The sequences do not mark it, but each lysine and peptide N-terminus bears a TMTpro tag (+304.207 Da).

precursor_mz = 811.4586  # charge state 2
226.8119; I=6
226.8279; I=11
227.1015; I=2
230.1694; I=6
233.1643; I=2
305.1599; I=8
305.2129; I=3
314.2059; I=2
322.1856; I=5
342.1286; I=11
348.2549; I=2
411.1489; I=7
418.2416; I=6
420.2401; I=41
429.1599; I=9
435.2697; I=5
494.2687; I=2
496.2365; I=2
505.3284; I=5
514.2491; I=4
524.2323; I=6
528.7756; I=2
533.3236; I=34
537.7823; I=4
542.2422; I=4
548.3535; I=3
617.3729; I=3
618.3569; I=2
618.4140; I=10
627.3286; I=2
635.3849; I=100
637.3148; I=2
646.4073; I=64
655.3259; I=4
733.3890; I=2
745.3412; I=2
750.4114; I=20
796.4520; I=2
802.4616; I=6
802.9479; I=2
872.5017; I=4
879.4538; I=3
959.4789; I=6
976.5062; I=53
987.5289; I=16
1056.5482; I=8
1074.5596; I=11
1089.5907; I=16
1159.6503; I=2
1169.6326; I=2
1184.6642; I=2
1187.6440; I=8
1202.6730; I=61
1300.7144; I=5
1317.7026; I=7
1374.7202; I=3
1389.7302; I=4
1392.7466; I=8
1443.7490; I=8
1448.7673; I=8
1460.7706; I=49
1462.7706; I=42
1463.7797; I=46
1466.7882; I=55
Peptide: DLLPEDSILFR [tentative] / DLLPEDSLLFR [tentative]
Measured neutral mass: 1620.903 Da
Peak assignments for the first candidate: 227.10 is internal PE, 305.16 is y(2)-NH3, 305.21 is intact tag, 314.21 is internal SIL, 322.19 is y(2), 342.13 is internal PED, 418.24 is y(3)-NH3, 420.24 is b(1), 429.16 is internal PEDS, 435.27 is y(3), 505.33 is a(2), 533.32 is b(2), 542.24 is internal PEDSI, 548.35 is y(4), 617.37 is y(5)-H2O, 618.36 is y(5)-NH3, 618.41 is a(3), 635.38 is y(5), 646.41 is b(3), 655.33 is internal PEDSIL, 733.39 is y(6)-NH3, 750.41 is y(6), 802.95 is precursor-NH3^2, 872.50 is b(5), 879.45 is y(7), 959.48 is y(8)-NH3, 976.51 is y(8), 987.53 is b(6), 1056.55 is b(7)-H2O, 1074.56 is b(7), 1089.59 is y(9), 1159.65 is a(8), 1169.63 is b(8)-H2O, 1184.66 is y(10)-H2O, 1187.64 is b(8), 1202.67 is y(10)

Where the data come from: The biological source of the sample is Bdellovibrio bacteriovorus HD100. Sample details: strain: HD100 and K-12 MG1655; material: cell pellet; genotype: wild type; medium: Ca/HEPES buffer. The sample was digested using trypsin. The instrument was Orbitrap Fusion Lumos.